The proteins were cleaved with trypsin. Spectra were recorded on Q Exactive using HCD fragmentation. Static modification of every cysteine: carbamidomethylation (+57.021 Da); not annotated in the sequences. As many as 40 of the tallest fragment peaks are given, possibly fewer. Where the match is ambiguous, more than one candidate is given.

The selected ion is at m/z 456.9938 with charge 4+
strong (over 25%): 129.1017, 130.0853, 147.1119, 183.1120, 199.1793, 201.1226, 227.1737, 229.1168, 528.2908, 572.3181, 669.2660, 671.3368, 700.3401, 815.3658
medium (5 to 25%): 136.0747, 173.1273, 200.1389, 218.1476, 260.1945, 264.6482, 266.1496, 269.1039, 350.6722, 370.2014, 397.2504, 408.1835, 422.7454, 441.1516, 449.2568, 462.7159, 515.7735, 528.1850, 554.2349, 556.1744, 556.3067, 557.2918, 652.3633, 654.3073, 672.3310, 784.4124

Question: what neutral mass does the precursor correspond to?
1823.946 Da, from (m/z − 1.00728) × 4.

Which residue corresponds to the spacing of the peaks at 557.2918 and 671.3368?
The gap equals 114.0450 and corresponds to asparagine (N), which has a residue mass of 114.0429.

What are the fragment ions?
{"129.1017": "y1-H2O", "130.0853": "y1-NH3", "147.1119": "y1", "199.1793": "int(LL-CO)", "200.1389": "int(KA)", "201.1226": "a2", "227.1737": "int(LL)", "229.1168": "b2", "260.1945": "y2", "264.6482": "y4++", "269.1039": "int(MH)", "350.6722": "y6++", "397.2504": "y3", "408.1835": "y7++", "441.1516": "int(GDMH)", "449.2568": "b8++", "528.2908": "y4", "557.2918": "b5", "654.3073": "b6-NH3", "671.3368": "b6", "700.3401": "y6", "784.4124": "b7", "815.3658": "y7"}

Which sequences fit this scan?
DLKAENLLLDGDMHIK, probability 0.99